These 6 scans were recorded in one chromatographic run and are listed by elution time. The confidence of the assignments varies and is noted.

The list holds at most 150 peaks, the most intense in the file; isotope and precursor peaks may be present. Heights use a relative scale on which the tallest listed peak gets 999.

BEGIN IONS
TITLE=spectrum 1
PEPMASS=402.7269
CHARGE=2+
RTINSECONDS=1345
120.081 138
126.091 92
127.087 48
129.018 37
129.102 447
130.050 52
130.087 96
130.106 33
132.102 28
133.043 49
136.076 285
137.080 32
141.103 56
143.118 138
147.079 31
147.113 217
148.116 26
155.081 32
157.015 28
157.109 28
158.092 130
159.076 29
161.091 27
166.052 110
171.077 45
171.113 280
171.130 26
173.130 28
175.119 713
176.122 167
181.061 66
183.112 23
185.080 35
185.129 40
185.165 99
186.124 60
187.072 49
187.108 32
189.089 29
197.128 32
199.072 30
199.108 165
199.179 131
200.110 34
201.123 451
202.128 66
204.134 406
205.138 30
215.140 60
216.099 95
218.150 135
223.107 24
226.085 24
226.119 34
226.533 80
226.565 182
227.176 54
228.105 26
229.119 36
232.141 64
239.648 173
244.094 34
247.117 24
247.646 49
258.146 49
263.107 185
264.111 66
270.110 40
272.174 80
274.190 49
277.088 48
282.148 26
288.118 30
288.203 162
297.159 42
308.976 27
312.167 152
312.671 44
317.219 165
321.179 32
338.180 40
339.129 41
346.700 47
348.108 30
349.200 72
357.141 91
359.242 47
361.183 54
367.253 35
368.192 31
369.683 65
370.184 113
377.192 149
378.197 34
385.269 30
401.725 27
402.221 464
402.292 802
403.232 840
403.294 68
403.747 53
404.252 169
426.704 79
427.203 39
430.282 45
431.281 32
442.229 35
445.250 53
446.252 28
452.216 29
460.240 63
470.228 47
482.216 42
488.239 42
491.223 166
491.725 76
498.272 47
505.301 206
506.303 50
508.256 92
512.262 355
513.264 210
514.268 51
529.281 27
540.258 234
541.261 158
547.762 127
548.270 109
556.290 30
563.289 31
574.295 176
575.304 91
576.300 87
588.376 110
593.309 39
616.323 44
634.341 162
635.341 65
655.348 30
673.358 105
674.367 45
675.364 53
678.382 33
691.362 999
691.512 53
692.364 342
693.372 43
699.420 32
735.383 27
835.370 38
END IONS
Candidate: LGETSLGK - probable
Formula: C34H61N9O13; Precursor neutral mass: 803.439 Da; Order not shown by the fragments: T4-S5
Identified fragments:
| m/z | ion |
|---|---|
| 147.113 | y1 |
| 204.134 | y2 |
| 317.219 | y3 |
| 505.301 | y5 |
| 634.341 | y6 |
| 691.362 | y7 |
| 171.113 | b2 |
| 488.239 | b5 |
| 129.102 | y1-H2O |
| 130.087 | y1-NH3 |
| 186.124 | y2-H2O |
| 187.108 | y2-NH3 |
| 673.358 | y7-H2O |
| 282.148 | b3-H2O |
| 470.228 | b5-H2O |
| 143.118 | a2 |
| 460.240 | a5 |
| 258.146 | int SLG |
| 270.110 | int GET-H2O |
| 288.118 | int GET |
| 130.106 | y1-H2O 13C |
| 148.116 | y1 13C |
| 205.138 | y2 13C |
| 506.303 | y5 13C |
| 635.341 | y6 13C |
| 674.367 | y7-H2O 13C |
| 692.364 | y7 13C |
| 693.372 | y7 13C2 |

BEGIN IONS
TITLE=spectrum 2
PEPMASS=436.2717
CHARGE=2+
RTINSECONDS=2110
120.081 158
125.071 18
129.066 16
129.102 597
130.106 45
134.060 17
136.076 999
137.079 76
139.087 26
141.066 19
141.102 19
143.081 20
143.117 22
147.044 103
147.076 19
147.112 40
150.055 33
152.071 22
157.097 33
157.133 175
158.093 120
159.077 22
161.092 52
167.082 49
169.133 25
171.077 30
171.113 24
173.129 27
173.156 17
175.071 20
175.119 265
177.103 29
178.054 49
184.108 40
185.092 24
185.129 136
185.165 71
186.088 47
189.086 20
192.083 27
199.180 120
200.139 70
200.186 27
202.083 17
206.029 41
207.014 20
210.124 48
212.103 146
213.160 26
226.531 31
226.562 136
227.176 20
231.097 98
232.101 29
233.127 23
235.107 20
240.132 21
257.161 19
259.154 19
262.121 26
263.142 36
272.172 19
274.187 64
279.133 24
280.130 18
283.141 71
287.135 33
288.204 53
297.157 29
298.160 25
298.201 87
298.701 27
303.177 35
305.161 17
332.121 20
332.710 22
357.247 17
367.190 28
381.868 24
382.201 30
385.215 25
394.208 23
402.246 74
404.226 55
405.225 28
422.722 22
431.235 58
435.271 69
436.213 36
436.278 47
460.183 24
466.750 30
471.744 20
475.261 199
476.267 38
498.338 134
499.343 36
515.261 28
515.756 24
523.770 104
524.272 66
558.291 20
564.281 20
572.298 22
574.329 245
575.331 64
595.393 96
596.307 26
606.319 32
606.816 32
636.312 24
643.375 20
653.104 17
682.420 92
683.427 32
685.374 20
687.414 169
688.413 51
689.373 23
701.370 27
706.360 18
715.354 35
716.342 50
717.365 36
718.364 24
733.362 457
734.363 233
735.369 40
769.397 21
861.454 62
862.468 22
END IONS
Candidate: ALIVATGAR - probable
Formula: C38H70N12O11; Precursor neutral mass: 870.529 Da; Order not shown by the fragments: A1-L2, G7-A8
Identified fragments:
| m/z | ion |
|---|---|
| 175.119 | y1 |
| 303.177 | y3 |
| 404.226 | y4 |
| 475.261 | y5 |
| 574.329 | y6 |
| 687.414 | y7 |
| 185.129 | b2 |
| 158.093 | y1-NH3 |
| 157.133 | a2 |
| 405.225 | y4 13C |
| 476.267 | y5 13C |
| 575.331 | y6 13C |
| 688.413 | y7 13C |

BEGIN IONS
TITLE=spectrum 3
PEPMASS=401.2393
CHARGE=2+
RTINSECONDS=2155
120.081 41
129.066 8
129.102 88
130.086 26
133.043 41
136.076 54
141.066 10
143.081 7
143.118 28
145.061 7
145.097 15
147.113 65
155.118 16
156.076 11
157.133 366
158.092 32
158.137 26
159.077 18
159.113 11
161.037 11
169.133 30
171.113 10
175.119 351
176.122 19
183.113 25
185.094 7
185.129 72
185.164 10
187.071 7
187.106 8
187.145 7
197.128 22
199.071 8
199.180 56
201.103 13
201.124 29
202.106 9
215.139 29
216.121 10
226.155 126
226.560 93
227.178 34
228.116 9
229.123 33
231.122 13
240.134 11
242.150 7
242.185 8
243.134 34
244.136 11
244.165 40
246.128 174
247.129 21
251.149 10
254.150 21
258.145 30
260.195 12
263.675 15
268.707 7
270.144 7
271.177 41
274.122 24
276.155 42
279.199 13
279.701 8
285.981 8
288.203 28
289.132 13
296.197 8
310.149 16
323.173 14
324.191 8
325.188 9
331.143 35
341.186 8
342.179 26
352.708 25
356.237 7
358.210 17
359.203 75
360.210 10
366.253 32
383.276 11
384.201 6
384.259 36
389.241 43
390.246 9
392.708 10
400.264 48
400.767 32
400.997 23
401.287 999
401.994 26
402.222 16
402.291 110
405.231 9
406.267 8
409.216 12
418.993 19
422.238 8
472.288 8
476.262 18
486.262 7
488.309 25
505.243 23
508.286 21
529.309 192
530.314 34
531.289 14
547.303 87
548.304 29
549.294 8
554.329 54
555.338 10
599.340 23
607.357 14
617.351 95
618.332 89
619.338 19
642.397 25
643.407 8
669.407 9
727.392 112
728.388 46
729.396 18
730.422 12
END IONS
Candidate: AIEVLEK - probable
Formula: C36H64N8O12; Precursor neutral mass: 800.464 Da; Order not shown by the fragments: A1-I2
Identified fragments:
| m/z | ion |
|---|---|
| 147.113 | y1 |
| 276.155 | y2 |
| 389.241 | y3 |
| 488.309 | y4 |
| 617.351 | y5 |
| 185.129 | b2 |
| 129.102 | y1-H2O |
| 130.086 | y1-NH3 |
| 258.145 | y2-H2O |
| 599.340 | y5-H2O |
| 157.133 | a2 |
| 158.137 | a2 13C |
| 390.246 | y3 13C |

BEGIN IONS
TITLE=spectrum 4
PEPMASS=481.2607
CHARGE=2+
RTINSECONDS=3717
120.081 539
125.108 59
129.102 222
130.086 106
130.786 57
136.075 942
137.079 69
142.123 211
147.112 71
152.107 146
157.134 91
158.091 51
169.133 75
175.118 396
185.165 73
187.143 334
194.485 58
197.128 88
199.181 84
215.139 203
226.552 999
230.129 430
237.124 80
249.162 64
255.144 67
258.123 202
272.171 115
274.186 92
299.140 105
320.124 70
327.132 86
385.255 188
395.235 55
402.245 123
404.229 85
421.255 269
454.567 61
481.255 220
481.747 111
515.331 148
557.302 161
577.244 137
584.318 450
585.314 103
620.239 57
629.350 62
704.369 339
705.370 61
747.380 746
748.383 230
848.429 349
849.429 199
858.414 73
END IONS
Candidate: LTYYFVR - confident
Formula: C48H68N10O11; Precursor neutral mass: 960.507 Da; Order not shown by the fragments: none
Identified fragments:
| m/z | ion |
|---|---|
| 175.118 | y1 |
| 274.186 | y2 |
| 421.255 | y3 |
| 584.318 | y4 |
| 747.380 | y5 |
| 848.429 | y6 |
| 215.139 | b2 |
| 158.091 | y1-NH3 |
| 404.229 | y3-NH3 |
| 197.128 | b2-H2O |
| 187.143 | a2 |
| 299.140 | int YY-CO |
| 327.132 | int YY |
| 120.081 | F immonium |
| 136.075 | Y immonium |
| 137.079 | Y immonium 13C |
| 748.383 | y5 13C |
| 849.429 | y6 13C |

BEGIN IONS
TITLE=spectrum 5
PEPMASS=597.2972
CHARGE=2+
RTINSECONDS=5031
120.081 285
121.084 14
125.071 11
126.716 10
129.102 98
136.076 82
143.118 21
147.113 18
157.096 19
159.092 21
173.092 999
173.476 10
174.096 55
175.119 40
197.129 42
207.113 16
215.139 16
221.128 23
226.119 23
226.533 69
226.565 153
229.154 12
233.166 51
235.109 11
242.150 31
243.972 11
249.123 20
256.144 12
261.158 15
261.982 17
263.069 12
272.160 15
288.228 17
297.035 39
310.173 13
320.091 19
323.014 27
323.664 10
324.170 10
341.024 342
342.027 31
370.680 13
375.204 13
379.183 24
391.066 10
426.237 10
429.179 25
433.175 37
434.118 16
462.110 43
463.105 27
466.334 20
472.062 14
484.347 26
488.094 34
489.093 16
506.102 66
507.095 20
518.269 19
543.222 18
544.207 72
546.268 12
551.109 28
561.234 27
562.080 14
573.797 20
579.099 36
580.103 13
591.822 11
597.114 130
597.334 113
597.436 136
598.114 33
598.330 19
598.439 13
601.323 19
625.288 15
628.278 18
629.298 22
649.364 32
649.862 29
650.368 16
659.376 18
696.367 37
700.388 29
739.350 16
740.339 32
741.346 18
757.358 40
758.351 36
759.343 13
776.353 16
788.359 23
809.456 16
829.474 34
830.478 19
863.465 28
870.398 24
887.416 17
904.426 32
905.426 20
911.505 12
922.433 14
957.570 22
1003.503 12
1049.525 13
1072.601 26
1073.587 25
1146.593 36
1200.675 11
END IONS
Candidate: none found
Precursor neutral mass: 1192.580 Da

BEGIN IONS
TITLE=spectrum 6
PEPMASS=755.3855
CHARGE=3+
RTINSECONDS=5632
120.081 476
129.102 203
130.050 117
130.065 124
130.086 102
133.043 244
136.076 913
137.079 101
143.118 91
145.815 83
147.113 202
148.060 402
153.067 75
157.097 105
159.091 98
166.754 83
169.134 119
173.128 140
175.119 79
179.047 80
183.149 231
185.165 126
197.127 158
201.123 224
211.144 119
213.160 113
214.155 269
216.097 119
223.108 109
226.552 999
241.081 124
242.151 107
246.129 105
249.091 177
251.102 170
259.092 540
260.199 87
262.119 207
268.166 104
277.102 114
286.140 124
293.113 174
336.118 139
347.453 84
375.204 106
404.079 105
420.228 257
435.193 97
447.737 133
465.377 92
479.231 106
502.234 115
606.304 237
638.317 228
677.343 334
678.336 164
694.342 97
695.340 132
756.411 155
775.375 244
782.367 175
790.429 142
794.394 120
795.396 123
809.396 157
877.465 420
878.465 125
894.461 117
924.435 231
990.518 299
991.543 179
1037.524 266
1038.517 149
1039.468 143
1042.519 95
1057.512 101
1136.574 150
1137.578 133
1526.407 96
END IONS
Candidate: QIADNLGVTM[+15.9949]SQLSIAWC[+57.0215]LK - probable
Formula: C98H162N26O31S2; Precursor neutral mass: 2263.135 Da; Order not shown by the fragments: Q1-I2, A3-L13
Identified fragments:
| m/z | ion |
|---|---|
| 147.113 | y1 |
| 260.199 | y2 |
| 420.228 | y3 |
| 606.304 | y4 |
| 677.343 | y5 |
| 790.429 | y6 |
| 877.465 | y7 |
| 242.151 | b2 |
| 129.102 | y1-H2O |
| 130.086 | y1-NH3 |
| 638.317 | b6-NH3 |
| 694.342 | b7-H2O |
| 695.340 | b7-NH3 |
| 794.394 | b8-NH3 |
| 894.461 | b9-H2O |
| 214.155 | a2 |
| 435.193 | int VTM[+15.9949]S |
| 133.043 | C(cam) immonium |
| 159.091 | W immonium |
| 795.396 | b8-NH3 13C |
| 878.465 | y7 13C |

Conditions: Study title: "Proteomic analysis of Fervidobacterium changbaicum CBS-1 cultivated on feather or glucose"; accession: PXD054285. Taxonomy: Fervidobacterium changbaicum. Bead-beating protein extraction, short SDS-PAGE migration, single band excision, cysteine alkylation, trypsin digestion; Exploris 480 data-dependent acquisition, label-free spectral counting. The proteins underwent trypsin digestion. Acquisition instrument: Orbitrap Exploris 480.